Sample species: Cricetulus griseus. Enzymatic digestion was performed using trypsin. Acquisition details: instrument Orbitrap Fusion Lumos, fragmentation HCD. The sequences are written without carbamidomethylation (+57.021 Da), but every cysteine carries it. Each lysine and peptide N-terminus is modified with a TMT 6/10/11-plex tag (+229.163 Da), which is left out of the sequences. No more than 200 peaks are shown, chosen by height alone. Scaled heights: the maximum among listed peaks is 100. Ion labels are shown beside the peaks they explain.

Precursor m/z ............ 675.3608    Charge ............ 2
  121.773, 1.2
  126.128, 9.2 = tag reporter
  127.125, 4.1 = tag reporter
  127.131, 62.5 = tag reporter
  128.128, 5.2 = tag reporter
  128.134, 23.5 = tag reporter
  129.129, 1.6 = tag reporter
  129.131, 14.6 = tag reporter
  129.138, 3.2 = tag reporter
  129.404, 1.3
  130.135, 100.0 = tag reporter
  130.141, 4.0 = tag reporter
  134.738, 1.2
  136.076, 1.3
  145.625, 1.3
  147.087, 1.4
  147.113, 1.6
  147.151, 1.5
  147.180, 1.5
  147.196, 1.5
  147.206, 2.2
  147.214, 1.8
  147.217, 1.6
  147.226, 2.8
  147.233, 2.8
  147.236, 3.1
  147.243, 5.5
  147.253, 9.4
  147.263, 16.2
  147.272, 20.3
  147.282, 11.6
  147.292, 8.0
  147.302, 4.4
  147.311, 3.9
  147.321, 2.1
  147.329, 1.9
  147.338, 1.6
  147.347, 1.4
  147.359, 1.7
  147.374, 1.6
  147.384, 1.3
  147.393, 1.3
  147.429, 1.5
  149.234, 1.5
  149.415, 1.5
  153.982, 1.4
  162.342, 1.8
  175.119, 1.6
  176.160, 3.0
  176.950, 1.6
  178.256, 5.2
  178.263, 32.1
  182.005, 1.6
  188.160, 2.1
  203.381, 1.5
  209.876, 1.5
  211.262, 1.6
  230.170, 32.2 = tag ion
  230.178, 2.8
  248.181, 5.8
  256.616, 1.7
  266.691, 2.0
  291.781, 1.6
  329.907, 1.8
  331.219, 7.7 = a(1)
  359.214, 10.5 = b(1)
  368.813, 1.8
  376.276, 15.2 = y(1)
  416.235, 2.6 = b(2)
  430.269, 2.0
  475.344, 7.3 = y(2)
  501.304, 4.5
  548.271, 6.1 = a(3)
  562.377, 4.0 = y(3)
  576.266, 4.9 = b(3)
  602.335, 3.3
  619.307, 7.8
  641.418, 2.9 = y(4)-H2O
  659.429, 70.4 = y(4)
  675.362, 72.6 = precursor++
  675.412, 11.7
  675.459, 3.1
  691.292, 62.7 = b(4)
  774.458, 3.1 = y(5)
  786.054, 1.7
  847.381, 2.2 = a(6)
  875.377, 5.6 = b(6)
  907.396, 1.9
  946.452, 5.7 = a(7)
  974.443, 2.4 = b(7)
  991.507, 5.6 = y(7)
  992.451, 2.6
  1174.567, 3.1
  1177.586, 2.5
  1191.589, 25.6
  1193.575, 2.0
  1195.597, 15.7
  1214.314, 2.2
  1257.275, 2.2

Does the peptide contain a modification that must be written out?
No modification to report.

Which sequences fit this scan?
EGCDPSVK (prob. 0.99)